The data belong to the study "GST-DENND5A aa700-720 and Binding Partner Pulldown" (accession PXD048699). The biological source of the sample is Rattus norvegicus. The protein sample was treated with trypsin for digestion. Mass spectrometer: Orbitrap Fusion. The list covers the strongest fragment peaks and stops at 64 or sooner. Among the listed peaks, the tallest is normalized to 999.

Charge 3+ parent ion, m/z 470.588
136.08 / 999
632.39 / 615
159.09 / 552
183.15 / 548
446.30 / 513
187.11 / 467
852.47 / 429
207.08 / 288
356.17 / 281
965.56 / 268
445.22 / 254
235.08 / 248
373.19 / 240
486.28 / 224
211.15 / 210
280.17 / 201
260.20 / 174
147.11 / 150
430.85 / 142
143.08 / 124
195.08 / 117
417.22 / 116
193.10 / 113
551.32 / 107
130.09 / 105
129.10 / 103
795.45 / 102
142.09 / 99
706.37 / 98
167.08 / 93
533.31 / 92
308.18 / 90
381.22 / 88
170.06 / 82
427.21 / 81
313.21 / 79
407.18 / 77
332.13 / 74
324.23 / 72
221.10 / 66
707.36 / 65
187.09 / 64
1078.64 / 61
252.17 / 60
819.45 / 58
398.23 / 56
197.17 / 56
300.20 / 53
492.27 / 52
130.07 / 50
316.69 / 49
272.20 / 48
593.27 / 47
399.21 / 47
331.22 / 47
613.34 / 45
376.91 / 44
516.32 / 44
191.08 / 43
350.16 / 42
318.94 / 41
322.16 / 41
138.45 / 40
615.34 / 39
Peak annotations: y1 +K 147.11 | y2 +I 260.20 | y3 +K(+58.01) 446.30 | y4 +W 632.39 | y4^2 316.69 | y5 +Y 795.45 | y5^2 398.23 | y6 +G 852.47 | y7 +L 965.56 | y8 +I 1078.64 | b2 +M(+15.99)S 235.08 | b3 +P 332.13 | b4 +I 445.22 | y1-H2O 129.10 | y1-NH3 130.09 | y4-NH3^2 308.18 | b4-CH4SO 381.22 | b4-H2O 427.21 | b6-CH4SO 551.32 | a2 207.08 | a4 417.22 | internal PI-CO 183.15 | internal GY-CO 193.10 | internal PI 211.15 | internal GY 221.10 | internal K(+58.01)I-CO 272.20 | internal K(+58.01)I 300.20 | internal YW-CO 322.16 | internal PIL 324.23 | internal YW 350.16 | internal WK(+58.01) 373.19 | internal GYW 407.18 | internal WK(+58.01)I 486.28 | Imm-Y 136.08 | Imm-W 159.09
Interpretation: M(+15.99)SPILGYWK(+58.01)IK [75%]; alternatively another sequence or form [25%]
Observed mass: 1408.742 Da